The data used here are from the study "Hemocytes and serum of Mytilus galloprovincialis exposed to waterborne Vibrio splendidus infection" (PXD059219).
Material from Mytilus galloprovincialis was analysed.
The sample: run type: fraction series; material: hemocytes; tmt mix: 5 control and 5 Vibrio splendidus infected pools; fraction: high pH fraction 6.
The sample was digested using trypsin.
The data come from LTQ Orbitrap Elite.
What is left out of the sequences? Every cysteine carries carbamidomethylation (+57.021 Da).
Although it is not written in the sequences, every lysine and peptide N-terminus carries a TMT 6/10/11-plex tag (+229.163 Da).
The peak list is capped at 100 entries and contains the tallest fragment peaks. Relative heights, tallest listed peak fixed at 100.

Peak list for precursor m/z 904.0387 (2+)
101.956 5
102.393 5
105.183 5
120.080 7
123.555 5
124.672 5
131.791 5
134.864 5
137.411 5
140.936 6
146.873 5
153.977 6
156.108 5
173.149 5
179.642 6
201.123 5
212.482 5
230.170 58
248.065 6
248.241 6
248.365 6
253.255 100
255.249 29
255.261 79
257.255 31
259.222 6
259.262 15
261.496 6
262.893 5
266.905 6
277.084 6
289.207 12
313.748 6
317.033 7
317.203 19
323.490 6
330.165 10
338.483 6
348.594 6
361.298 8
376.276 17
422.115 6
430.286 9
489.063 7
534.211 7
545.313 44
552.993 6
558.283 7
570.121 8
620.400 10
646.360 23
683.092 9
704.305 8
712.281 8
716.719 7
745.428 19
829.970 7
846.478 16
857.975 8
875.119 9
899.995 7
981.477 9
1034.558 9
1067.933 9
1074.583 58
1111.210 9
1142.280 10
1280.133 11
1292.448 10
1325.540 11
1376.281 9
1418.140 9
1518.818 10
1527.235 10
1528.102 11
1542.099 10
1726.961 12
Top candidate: SLDTVTLDLLMK
Confidence: 0.99
Modified residues: only the fixed ones
Elemental formula: C75[13C]8H145N15[15N]2O24S
Theoretical neutral mass: 1806.0578 Da
Matched intensity: 30%
Bond coverage: 9 of 11
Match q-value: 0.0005
Protein: Actin-related protein 2/3 complex subunit 5 (MGAL_10B032881, A0A8B6DAL8)
Order not shown by the fragments: L7-D8, L10-M11
Peak labels:
1074.58  b8
230.17  whole tag
545.31  b3
646.36  b4
745.43  b5
317.20  b1
376.28  y1
846.48  b6
289.21  a1
330.17  internal LDT
620.40  y3
430.29  b2